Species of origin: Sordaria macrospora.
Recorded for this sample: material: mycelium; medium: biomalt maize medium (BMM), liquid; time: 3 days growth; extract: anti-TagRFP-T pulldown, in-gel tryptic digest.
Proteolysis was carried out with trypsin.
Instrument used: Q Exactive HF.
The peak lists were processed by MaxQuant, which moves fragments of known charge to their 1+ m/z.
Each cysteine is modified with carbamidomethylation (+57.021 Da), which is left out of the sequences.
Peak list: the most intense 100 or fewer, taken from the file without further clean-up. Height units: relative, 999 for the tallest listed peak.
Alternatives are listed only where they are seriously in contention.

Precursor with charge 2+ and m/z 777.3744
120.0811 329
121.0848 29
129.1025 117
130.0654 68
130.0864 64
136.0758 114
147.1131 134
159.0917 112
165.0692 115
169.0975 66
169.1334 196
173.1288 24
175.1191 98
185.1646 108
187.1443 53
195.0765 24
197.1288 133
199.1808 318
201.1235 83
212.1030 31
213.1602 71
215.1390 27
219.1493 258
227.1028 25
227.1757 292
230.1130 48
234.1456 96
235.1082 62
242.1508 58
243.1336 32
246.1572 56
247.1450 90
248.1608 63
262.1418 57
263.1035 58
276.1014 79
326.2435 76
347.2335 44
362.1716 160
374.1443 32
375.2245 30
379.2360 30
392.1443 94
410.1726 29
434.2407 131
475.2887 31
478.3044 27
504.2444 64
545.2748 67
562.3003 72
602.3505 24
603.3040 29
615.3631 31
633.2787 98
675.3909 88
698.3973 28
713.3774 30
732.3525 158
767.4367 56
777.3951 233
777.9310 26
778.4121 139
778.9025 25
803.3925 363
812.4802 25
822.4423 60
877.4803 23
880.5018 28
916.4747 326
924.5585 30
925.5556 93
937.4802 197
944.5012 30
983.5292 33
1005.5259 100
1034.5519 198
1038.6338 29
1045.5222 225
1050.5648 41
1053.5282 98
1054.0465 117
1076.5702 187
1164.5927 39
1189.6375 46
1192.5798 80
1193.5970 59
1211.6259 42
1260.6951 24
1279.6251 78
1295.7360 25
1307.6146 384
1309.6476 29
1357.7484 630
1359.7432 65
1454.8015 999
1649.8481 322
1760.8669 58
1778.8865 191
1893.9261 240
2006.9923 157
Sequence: FVDFELAVEEEAR, 99%
Elemental formula: C70H104N16O24; Precursor mass error: -4.3 ppm; Cleavages seen: 10 of 12; Species: Sordaria macrospora; Precursor neutral mass: 1552.734 Da
Fragment annotation: F immonium = 120.0811 | F immonium M+1 = 121.0848 | y(1) = 175.1191 | a(2) = 219.1493 | y(2) = 246.1572 | b(2) = 247.1450 | b(3) = 362.1716 | int(DFE) = 392.1443 | y(4) = 504.2444 | y(5) = 633.2787 | y(6) = 732.3525 | y(7) = 803.3925 | y(8) = 916.4747 | y(9) = 1045.5222 | y(10) = 1192.5798 | y(11) = 1307.6146